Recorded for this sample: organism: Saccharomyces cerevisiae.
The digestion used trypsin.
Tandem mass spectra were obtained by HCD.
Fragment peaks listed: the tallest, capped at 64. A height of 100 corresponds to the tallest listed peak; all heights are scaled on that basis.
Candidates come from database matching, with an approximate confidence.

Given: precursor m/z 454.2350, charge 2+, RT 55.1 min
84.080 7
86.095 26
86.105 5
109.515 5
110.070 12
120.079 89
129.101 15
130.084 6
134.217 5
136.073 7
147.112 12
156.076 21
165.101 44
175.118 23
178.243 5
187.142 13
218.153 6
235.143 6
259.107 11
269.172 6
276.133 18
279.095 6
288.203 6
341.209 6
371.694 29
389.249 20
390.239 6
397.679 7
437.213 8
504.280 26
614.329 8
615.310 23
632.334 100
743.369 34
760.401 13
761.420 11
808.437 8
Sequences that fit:
- FQQDTLR, 0.99
PTMs: none
Theoretical neutral mass: 906.4559 Da
Error: -0.5 ppm
Matched intensity: 65%
Bonds covered: 6 of 6
Precursor neutral mass: 906.455 Da
Order not shown by the fragments: none
Ions assigned: y1 (175.118) | y2 (288.203) | y3 (389.249) | y4 (504.280) | y5 (632.334) | y6 (760.401) | b2 (276.133) | y5-H2O (614.329) | y5-NH3 (615.310) | y6-NH3 (743.369) | y6-H2O++ (371.694) | b2-NH3 (259.107) | imm. L/I (86.095) | imm. F (120.079)